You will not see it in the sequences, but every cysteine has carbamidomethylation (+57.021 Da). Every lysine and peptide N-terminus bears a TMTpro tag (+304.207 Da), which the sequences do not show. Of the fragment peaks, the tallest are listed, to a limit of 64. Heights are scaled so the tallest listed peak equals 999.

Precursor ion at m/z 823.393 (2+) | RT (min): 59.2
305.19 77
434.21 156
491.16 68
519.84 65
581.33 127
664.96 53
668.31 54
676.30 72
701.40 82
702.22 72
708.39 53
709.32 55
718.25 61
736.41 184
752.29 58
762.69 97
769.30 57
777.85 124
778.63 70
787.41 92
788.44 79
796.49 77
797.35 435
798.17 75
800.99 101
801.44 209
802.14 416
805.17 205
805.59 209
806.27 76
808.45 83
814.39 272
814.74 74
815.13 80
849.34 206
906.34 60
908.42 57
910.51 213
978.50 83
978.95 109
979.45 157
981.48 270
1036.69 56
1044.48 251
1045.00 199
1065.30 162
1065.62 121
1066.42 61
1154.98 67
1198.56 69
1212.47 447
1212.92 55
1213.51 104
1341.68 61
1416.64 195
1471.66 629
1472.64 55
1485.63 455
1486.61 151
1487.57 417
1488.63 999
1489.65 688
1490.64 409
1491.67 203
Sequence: EFSELAGCSADR [0.99]
Mods: only the fixed ones | Molecular formula: C62[13C]7H109N17[15N]2O25S | Intensity explained: 32% | Cleavages seen: 8 of 11 | Observed mass: 1644.771 Da | Order not fixed by the main ion series: G7-C8, S9-D11
Matched peaks:
b11 1471.66
y11 1212.47
b4 797.35
precursor-H2O^2+ 814.39
b6 981.48
b5 910.51
y8 849.34
y7 736.41
y10 1065.30
b1 434.21
b2 581.33
y9 978.50
b4 isotope 798.17
b8 1198.56
y7-H2O 718.25
a4 769.30
b11 isotope 1472.64
b3 668.31

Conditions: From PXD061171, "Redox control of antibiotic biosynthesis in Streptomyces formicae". The sample comes from Streptomyces formicae. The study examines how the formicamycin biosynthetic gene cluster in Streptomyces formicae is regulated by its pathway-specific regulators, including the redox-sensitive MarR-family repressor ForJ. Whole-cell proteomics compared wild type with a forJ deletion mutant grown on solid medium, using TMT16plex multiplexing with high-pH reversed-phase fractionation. Sample conditions: material: whole-cell biomass; medium: SFM agar; time: 5 days growth. Protease for the digest: trypsin. The instrument in this experiment was Orbitrap Eclipse; ions were fragmented by CID. Fragment tolerance: 0.5 m/z.